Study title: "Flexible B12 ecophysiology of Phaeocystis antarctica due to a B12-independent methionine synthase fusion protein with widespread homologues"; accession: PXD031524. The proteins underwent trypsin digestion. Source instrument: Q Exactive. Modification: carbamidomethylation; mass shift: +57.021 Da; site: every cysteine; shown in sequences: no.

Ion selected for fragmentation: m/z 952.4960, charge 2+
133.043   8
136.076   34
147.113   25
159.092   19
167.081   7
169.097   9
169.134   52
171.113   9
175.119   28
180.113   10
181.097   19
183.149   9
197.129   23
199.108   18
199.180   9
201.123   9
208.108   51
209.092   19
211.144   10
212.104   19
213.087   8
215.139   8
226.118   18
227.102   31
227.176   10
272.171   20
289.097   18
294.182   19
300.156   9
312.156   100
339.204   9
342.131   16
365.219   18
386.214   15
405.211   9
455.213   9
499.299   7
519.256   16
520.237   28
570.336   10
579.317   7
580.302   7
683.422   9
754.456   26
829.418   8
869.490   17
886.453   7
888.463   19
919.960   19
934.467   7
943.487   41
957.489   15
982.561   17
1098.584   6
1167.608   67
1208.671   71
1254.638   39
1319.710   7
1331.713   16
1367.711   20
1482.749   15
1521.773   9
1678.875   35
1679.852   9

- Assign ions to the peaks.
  [(147.113, "y1"), (294.182, "y2"), (365.219, "y3"), (579.317, "y5"), (829.418, "y7"), (1167.608, "y10"), (1254.638, "y11"), (1367.711, "y12"), (1482.749, "y13"), (1678.875, "y15"), (888.463, "y16^2"), (226.118, "b2"), (208.108, "b2-H2O"), (209.092, "b2-NH3"), (405.211, "b4-NH3"), (519.256, "b5-H2O"), (520.237, "b5-NH3"), (1521.773, "b14-H2O"), (943.487, "prec-H2O^2"), (312.156, "int PVD"), (339.204, "int PIQ"), (136.076, "imm Y")]

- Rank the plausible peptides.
  QPPVDLSPIQSYVDAFK [0.99]

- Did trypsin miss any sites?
  No site was missed.

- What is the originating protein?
  aspartate--tRNA ligase (PANT1444_LOCUS3951, A0A7S0E675), residues 188 to 204.